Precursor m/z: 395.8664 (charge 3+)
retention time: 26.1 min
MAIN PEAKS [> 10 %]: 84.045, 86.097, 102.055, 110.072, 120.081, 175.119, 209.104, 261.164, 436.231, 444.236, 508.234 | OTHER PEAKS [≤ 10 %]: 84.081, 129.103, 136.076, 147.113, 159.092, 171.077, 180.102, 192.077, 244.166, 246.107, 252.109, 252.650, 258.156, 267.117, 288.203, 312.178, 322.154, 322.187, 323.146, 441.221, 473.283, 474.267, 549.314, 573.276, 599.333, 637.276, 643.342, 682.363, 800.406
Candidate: LAHNLEWM[Oxidation]R [near certain]
Mods: oxidation on M8; Calculated mass: 1184.5761 Da; Precursor mass error: +1.1 ppm; Protein's organism: Cupriavidus necator; Residues the ladder does not order: L1-H3
Fragment annotation:
86.097	immonium L/I
444.236	y3-CH4SO
110.072	immonium H
102.055	immonium E
175.119	y1
508.234	y3
209.104	int. AH
84.045	immonium E-H2O
436.231	b4
159.092	immonium W
258.156	y2-CH4SO
549.314	b5
322.187	b3
323.146	int. AHN
322.154	y2
573.276	y4-CH4SO
252.109	int. HN
800.406	y6-CH4SO
637.276	y4
246.107	y3-NH3++

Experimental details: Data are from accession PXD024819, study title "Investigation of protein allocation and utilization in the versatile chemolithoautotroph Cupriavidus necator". Derived from Cupriavidus necator H16. Proteolysis: trypsin. Which instrument and fragmentation? Q Exactive HF and HCD.